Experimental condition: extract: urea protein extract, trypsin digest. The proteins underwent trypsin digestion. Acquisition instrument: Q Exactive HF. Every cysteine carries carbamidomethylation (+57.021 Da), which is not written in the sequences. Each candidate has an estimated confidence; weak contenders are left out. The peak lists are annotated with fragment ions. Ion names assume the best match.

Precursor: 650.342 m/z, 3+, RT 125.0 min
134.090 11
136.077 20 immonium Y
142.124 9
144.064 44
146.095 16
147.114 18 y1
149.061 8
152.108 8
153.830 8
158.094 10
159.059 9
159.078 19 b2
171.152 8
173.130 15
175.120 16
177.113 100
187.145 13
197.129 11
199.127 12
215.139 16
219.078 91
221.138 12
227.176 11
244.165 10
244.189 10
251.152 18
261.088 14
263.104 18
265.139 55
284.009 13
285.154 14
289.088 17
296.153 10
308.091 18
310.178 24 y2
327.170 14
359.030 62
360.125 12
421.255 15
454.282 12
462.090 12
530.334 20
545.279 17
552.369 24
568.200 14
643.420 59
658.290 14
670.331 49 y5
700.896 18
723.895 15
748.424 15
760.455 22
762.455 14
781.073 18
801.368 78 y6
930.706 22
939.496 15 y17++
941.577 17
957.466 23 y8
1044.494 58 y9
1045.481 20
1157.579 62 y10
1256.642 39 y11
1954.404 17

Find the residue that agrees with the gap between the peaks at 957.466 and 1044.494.
The spacing of 87.028 matches serine (S), whose residue mass is 87.032.

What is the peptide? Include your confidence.
ASNGILHVLSGVMCSLYK [confident, 99%]

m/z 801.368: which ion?
m/z 801.368 is due to y6, that is, the last 6 residues (MCSLYK), charge 1+.

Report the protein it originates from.
Fasciclin domain-containing protein, putative (8052939, B7PKG2, Ixodes scapularis), residues 186 to 203.

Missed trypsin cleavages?
No, none.